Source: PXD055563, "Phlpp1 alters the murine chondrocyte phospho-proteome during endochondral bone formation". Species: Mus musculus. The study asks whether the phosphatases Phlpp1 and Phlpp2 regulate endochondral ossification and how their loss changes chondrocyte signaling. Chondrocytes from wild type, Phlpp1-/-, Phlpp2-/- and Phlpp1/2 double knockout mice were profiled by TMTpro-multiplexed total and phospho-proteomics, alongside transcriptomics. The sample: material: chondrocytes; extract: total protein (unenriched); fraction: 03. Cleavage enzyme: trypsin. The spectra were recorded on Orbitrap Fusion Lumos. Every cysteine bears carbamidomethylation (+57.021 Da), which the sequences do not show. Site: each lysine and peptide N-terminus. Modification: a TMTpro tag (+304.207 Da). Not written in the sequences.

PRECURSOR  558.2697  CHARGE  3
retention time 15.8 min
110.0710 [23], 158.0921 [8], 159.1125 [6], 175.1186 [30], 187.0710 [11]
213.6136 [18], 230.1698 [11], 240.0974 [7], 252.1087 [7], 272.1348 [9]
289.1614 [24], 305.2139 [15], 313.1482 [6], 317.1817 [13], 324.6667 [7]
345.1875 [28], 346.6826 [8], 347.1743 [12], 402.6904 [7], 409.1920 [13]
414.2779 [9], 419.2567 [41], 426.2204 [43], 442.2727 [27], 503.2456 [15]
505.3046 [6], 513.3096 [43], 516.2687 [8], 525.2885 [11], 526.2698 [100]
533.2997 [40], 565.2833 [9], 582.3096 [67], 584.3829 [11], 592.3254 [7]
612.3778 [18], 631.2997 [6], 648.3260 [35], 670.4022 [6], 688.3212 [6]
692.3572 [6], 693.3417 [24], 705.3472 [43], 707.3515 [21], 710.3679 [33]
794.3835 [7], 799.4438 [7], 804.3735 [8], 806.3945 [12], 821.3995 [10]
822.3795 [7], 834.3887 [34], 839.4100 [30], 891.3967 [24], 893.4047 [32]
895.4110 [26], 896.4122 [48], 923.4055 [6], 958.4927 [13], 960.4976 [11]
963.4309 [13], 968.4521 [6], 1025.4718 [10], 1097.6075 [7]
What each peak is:
* 175.1186 = y1+ +R
* 289.1614 = y2+ +N
* 426.2204 = y3+ +H
* 213.6136 = y3++
* 525.2885 = y4+ +V
* 582.3096 = y5+ +G
* 710.3679 = y6+ +Q
* 839.4100 = y7+ +E
* 968.4521 = y8+ +E
* 1025.4718 = y9+ +G
* 419.2567 = b1+ +N
* 533.2997 = b2+ +N
* 648.3260 = b3+ +D
* 705.3472 = b4+ +G
* 834.3887 = b5+ +E
* 963.4309 = b6+ +E
* 158.0921 = y1-NH3+
* 272.1348 = y2-NH3+
* 409.1920 = y3-NH3+
* 565.2833 = y5-NH3+
* 693.3417 = y6-NH3+
* 347.1743 = y6-NH3++
* 821.3995 = y7-H2O+
* 822.3795 = y7-NH3+
* 516.2687 = b2-NH3+
* 631.2997 = b3-NH3+
* 688.3212 = b4-NH3+
* 505.3046 = a2+
* 806.3945 = a5+
* 187.0710 = internal-GE
* 252.1087 = internal-HN
* 110.0710 = imm. H
* 305.2139 = whole tag
Ranked matches:
1. NNDGEEQGVHNR - 0.99
PTMs: only the fixed ones
Formula: C60[13C]7H106N22[15N]2O26
Theoretical neutral mass: 1671.7886 Da
Precursor mass error: -0.8 ppm
Share of listed intensity explained: 55%
Backbone bonds with an ion: 11 of 11
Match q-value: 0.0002
Source protein: Golgi integral membrane protein 4 (Golim4, Q8BXA1)
Species: Mus musculus